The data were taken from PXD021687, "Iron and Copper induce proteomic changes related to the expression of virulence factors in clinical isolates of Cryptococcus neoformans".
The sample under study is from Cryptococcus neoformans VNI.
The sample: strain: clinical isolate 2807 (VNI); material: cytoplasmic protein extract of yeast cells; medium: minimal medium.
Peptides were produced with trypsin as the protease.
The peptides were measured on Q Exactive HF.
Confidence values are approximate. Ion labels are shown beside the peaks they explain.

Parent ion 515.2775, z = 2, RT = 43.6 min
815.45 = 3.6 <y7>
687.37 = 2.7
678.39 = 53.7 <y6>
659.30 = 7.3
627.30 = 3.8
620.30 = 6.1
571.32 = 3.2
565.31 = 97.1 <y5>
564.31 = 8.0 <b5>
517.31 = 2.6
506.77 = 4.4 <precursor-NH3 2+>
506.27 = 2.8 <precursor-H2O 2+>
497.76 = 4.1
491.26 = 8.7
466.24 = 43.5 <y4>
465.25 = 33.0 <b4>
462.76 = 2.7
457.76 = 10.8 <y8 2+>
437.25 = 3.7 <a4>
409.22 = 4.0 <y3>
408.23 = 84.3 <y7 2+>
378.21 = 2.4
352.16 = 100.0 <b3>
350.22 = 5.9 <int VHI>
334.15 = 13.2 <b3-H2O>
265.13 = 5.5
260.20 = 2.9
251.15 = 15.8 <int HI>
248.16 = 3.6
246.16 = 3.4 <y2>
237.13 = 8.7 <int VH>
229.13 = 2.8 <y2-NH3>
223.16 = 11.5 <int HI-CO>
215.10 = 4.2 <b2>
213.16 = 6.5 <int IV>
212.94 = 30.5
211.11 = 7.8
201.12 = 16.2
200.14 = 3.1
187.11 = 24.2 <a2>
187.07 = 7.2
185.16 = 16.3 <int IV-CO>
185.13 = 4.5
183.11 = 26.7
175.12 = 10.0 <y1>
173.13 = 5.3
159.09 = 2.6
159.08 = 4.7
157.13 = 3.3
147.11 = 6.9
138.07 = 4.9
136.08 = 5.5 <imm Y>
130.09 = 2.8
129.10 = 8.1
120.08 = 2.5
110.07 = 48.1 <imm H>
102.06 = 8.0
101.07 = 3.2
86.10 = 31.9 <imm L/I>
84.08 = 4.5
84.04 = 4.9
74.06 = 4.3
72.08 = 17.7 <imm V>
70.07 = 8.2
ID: DVHIVGYAR, very high
Modified residues: none | Monoisotopic mass: 1028.5403 Da | Precursor mass error: +0.1 ppm | Matched intensity: 75% | Protein: Glucose-6-phosphate 1-dehydrogenase (CNAG_03245, J9VSV4) | Species: Cryptococcus neoformans | Observed mass: 1028.540 Da | Residues the ladder does not order: none